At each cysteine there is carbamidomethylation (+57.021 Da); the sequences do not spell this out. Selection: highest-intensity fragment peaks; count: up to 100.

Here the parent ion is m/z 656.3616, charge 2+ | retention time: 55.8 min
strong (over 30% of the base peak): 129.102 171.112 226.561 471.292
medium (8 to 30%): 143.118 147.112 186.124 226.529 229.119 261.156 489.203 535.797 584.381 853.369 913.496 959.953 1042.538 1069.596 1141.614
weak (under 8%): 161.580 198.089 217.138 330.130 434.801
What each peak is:
147.112 y1 +K
261.156 y2 +N
471.292 y4 +PL
584.381 y5 +I
913.496 y8 +DDV
1042.538 y9 +E
1141.614 y10 +V
171.112 b2 +VA
129.102 y1-H2O
143.118 a2
229.119 int(VE)
330.130 int(DDV)
Match: VAVEDDVIPLNK (very high)
Modifications: none
Formula: C58H98N14O20
Theoretical neutral mass: 1310.7082 Da
Precursor error: +0.4 ppm
Source protein: Cytochrome P450 (FOMPIDRAFT_1163803, S8E8C6)
Protein positions: 378-389
Measured neutral mass: 1310.709 Da

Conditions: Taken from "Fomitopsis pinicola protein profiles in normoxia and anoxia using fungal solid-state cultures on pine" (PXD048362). The material is from Fomitopsis pinicola. Proteins were digested with trypsin. Which instrument? Orbitrap Exploris 480.